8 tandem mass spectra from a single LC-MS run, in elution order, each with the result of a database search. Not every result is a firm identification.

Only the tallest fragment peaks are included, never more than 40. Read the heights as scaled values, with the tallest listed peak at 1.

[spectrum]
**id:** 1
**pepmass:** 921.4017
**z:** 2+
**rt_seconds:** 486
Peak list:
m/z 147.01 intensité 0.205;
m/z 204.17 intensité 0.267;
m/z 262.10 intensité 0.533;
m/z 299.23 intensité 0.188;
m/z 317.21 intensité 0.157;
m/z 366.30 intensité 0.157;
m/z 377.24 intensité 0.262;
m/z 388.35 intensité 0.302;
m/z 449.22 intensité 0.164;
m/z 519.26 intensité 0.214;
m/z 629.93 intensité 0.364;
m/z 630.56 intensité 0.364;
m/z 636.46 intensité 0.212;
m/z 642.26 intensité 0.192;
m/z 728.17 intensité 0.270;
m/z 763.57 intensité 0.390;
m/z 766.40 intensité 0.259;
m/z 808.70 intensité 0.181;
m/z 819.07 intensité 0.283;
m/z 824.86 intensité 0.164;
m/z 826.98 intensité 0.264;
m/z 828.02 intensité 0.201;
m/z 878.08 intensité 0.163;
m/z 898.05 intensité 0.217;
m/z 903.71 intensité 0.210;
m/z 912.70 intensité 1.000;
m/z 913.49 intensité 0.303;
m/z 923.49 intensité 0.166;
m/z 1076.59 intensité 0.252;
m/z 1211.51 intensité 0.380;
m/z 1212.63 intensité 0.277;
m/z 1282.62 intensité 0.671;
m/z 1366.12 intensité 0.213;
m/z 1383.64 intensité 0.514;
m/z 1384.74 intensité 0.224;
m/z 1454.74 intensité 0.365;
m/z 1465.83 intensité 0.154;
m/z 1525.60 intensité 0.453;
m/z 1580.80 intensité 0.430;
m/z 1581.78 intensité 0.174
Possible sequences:
1) STQAATASSRN(+0.98)SC(+57.02)AADDK: high, 98%
Order not fixed by the main ion series: T2-Q3, S8-N11, S12-C13
Assignments: 147.01 y1 | 262.10 y2 | 299.23 b3-H2O | 317.21 b3 | 377.24 y3 | 388.35 b4 | 519.26 y5 | 642.26 y12²⁺ | 728.17 y14²⁺ | 763.57 y15²⁺ | 766.40 y7 | 878.08 y17²⁺ | 912.70 p-H2O²⁺ | 1076.59 b11 | 1211.51 y11 | 1212.63 y11+i | 1282.62 y12 | 1383.64 y13 | 1384.74 y13+i | 1454.74 y14 | 1465.83 b15 | 1525.60 y15 | 1580.80 b16 | 1581.78 b16+i

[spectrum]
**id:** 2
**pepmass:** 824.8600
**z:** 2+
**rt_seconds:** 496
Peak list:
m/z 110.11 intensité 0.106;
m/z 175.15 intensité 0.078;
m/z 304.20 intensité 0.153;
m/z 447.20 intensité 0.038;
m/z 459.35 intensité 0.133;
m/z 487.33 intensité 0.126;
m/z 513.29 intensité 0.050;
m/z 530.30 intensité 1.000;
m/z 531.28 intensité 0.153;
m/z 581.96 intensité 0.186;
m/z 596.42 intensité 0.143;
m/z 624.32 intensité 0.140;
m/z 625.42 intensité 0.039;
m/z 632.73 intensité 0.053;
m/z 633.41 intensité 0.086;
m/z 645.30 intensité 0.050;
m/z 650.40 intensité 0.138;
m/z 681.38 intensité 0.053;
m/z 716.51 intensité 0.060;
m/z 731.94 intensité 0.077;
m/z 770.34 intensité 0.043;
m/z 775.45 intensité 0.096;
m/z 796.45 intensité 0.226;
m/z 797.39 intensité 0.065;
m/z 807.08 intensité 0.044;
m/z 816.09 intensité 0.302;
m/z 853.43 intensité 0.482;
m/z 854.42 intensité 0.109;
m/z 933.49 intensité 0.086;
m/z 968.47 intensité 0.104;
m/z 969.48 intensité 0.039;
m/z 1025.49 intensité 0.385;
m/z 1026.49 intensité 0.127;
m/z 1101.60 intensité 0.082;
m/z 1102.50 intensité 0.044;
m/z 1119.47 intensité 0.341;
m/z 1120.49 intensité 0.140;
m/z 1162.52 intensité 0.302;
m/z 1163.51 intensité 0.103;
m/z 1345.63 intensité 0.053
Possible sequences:
1) VSYHHGN(+0.98)HADPEER: high, 99%
Order not fixed by the main ion series: P11-E12
Assignments: 110.11 Imm-H | 175.15 y1 | 304.20 y2 | 459.35 a4 | 487.33 b4 | 530.30 y4 | 531.28 y4+i | 581.96 y10²⁺ | 596.42 a5 | 624.32 b5 | 625.42 b5+i | 645.30 y5 | 650.40 y11²⁺ | 681.38 b6 | 716.51 y6 | 731.94 y12²⁺ | 775.45 y13²⁺ | 796.45 b7 | 797.39 b7+i | 816.09 p-H2O²⁺ | 853.43 y7 | 854.42 y7+i | 933.49 b8 | 968.47 y8 | 969.48 y8+i | 1025.49 y9 | 1026.49 y9+i | 1101.60 b10-H2O | 1119.47 b10 | 1120.49 b10+i | 1162.52 y10 | 1163.51 y10+i | 1345.63 b12

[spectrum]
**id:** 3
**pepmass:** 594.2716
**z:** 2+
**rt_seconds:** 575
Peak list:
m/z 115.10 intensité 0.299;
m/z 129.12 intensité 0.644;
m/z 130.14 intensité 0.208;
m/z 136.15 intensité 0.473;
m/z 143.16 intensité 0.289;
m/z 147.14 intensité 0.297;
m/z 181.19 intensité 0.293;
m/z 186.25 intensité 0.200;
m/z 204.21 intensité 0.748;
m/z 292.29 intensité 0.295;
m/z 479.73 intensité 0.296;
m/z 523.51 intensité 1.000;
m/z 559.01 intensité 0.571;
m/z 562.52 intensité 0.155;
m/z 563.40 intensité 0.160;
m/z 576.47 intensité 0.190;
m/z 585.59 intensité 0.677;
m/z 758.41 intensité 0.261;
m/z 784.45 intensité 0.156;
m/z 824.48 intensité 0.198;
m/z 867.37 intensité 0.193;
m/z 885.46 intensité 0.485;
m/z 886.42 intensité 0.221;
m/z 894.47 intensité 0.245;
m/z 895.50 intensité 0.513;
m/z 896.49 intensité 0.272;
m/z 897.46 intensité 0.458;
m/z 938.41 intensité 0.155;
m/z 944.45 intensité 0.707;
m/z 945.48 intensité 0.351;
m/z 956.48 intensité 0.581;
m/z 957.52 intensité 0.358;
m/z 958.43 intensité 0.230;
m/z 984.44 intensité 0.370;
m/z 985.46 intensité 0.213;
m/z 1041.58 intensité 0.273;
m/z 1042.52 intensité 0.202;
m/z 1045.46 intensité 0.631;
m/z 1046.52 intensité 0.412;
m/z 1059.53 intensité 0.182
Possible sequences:
1) AATGEC(+57.02)TATVGK plus a sodium ion in place of a proton (+21.982 Da), site not determined: fairly high, 90%
Assignments: 115.10 a2 | 129.12 y1-H2O | 143.16 b2 | 147.14 y1 | 186.25 y2-H2O | 204.21 y2 | 523.51 y10²⁺ | 559.01 y11²⁺ | 576.47 y6 | 585.59 p-H2O²⁺ | 784.45 b8 | 867.37 b9-H2O | 885.46 b9 | 886.42 b9+i | 944.45 y9 | 945.48 y9+i | 984.44 b10 | 985.46 b10+i | 1041.58 b11 | 1042.52 b11+i | 1045.46 y10 | 1046.52 y10+i

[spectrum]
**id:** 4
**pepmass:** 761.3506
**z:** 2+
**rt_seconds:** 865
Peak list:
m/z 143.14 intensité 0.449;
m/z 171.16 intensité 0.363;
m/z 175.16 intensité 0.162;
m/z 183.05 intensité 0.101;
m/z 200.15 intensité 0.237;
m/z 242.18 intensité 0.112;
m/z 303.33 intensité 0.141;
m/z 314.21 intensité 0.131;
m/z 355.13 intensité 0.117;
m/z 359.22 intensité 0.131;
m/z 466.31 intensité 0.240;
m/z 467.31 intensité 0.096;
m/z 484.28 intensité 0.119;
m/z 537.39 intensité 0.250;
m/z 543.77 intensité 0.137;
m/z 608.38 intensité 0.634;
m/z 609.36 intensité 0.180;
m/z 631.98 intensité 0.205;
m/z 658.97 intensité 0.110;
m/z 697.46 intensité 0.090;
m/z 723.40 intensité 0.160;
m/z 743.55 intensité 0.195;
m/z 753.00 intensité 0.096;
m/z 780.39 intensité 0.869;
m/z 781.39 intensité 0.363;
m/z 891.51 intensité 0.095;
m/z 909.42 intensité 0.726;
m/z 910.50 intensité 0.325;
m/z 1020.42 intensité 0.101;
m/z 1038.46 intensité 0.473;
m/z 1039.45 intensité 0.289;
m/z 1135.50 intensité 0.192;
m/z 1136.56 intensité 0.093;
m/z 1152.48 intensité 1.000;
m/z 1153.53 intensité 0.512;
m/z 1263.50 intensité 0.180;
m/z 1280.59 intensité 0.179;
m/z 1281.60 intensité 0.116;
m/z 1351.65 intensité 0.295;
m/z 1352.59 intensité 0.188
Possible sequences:
1) AVAQNEEGDAAYQR: high, 99%
Order not fixed by the main ion series: A1-V2, A11-Y12
Assignments: 143.14 a2 | 171.16 b2 | 175.16 y1 | 242.18 b3 | 303.33 y2 | 466.31 y3 or b5-H2O | 484.28 b5 | 537.39 y4 | 608.38 y5 | 609.36 y5+i | 631.98 y11-H2O²⁺ | 723.40 y6 | 780.39 y7 | 781.39 y7+i | 891.51 y8-H2O | 909.42 y8 | 910.50 y8+i | 1020.42 y9-H2O | 1038.46 y9 | 1135.50 y10-NH3 | 1136.56 y10-NH3+i | 1152.48 y10 | 1153.53 y10+i | 1263.50 y11-NH3 | 1280.59 y11 | 1281.60 y11+i | 1351.65 y12 | 1352.59 y12+i

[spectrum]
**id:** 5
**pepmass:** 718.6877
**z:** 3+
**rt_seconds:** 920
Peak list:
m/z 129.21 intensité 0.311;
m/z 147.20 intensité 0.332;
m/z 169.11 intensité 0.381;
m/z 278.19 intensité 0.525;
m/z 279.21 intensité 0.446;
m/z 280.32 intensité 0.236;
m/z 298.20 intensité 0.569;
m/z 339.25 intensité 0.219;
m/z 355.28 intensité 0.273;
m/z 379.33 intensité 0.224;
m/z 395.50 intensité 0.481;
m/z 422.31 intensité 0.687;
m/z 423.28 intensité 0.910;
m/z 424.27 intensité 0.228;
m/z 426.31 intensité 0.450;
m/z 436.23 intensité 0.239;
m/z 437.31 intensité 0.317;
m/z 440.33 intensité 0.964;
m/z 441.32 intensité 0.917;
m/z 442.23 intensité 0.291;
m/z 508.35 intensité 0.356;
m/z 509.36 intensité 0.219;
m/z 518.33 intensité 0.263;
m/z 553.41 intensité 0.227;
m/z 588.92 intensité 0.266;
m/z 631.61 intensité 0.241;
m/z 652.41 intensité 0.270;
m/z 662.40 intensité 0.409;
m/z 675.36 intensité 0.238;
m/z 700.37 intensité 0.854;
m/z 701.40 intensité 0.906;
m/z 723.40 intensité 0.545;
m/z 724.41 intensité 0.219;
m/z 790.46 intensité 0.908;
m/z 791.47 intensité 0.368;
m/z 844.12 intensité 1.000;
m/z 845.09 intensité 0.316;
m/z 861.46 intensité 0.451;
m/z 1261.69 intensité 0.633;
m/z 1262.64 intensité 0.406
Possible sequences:
1) VAPAEPQEAPDSTAAGGSASK(+57.02)R: very low, 35%
Assignments: 339.25 b4 | 518.33 y4 | 553.41 b11²⁺ | 631.61 y13²⁺ | 662.40 y6 | 675.36 b7-H2O | 790.46 y8 | 791.47 y8+i | 844.12 y17²⁺ | 861.46 y9 | 1261.69 y13 | 1262.64 y13+i

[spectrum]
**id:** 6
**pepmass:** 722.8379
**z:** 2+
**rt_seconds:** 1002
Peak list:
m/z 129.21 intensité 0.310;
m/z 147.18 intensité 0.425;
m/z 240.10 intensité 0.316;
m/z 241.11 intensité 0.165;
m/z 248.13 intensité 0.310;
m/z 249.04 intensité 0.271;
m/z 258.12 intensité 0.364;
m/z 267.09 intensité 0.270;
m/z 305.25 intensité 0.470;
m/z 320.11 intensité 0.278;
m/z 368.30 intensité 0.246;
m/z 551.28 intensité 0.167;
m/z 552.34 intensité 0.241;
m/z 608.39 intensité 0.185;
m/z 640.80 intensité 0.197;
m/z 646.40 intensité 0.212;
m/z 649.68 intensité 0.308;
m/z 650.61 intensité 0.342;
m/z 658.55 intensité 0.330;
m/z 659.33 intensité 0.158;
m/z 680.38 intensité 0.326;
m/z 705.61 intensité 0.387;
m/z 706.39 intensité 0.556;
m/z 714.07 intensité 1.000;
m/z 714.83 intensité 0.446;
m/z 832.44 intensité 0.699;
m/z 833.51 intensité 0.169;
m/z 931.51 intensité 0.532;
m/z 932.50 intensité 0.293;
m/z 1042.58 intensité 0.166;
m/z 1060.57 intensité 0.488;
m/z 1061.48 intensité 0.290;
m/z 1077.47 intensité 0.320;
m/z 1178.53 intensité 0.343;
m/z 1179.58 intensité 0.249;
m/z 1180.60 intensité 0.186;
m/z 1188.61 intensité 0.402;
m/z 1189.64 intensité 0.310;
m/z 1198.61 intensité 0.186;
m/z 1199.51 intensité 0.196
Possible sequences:
1) EHTSHLEAELEK plus a sodium ion in place of a proton (+21.982 Da), site not determined: low, 40%
Assignments: 129.21 y1-H2O | 147.18 y1 | 267.09 b2 | 368.30 b3 | 658.55 y11²⁺ | 714.07 p-H2O²⁺ | 1077.47 y9 | 1178.53 y10 | 1179.58 y10+i

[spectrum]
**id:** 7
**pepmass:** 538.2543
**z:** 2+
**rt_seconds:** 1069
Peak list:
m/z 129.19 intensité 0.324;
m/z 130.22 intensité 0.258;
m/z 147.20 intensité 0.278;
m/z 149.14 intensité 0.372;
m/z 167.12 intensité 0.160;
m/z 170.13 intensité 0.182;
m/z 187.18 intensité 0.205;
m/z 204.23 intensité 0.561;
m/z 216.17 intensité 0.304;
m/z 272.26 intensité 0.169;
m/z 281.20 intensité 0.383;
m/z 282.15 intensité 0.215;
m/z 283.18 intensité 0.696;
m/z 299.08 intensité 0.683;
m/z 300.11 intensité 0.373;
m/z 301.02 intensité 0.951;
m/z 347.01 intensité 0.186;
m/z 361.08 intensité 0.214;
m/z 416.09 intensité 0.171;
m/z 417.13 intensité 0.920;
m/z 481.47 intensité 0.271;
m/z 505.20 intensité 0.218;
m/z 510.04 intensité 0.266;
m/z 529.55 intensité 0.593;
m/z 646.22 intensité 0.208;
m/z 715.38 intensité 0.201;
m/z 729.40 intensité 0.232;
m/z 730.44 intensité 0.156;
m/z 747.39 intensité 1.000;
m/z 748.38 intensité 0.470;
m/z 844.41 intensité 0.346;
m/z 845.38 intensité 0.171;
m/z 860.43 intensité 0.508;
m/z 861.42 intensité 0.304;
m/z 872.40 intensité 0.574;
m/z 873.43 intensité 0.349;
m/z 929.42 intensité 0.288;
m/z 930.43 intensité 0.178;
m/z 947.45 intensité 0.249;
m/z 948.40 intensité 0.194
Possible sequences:
1) GGTLTQYEGK plus a sodium ion in place of a proton (+21.982 Da), site not determined: fairly high, 90%
Assignments: 129.19 y1-H2O | 147.20 y1 | 187.18 y2-NH3 | 204.23 y2 | 216.17 b3 | 481.47 y8²⁺ | 510.04 y9²⁺ | 529.55 p-H2O²⁺ | 646.22 y5 | 729.40 y6-H2O | 747.39 y6 | 748.38 y6+i | 860.43 y7 | 861.42 y7+i | 872.40 b8 | 873.43 b8+i | 929.42 b9 | 930.43 b9+i

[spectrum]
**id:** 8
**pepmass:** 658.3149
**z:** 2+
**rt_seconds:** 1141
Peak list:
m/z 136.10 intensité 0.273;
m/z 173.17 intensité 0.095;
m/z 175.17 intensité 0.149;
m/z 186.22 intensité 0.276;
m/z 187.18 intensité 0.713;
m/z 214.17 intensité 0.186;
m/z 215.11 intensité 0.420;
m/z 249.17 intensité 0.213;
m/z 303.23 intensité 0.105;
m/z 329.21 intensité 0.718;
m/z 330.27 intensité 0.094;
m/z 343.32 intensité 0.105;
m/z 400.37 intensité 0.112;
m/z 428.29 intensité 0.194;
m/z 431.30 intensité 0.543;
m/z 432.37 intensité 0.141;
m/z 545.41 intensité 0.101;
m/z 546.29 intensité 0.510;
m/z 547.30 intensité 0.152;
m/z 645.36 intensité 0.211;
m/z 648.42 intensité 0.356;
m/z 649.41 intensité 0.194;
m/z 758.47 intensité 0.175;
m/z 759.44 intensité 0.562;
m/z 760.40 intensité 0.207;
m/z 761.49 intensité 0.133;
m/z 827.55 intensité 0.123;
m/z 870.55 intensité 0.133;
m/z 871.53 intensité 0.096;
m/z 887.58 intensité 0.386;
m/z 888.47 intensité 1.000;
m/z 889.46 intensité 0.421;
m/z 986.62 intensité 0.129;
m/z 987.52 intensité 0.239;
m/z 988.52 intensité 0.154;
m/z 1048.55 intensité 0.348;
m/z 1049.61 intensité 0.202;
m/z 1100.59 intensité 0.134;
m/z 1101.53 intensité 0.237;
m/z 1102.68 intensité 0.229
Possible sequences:
1) DVNVENVN(+0.98)QQR: fairly high, 85%
2) DVNVENVNQ(+0.98)QR: very low, 10%
These differ only in where the modification sits.
Order not fixed by the main ion series: D1-V2
Assignments, assuming the first: 175.17 y1 | 187.18 a2 | 215.11 b2 | 303.23 y2 | 329.21 b3 | 428.29 b4 | 431.30 y3 | 432.37 y3+i | 546.29 y4 | 547.30 y4+i | 645.36 y5 | 759.44 y6 | 760.40 y6+i | 870.55 y7-H2O | 871.53 y7-H2O+i | 888.47 y7 | 889.46 y7+i | 987.52 y8 | 988.52 y8+i | 1101.53 y9

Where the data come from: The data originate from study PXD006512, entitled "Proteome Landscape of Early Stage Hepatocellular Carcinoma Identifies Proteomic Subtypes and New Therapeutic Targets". The sample derives from Homo sapiens. Enzyme: trypsin. Acquisition: HCD on Orbitrap Fusion. MS2 resolution: low (0.5 m/z tolerance).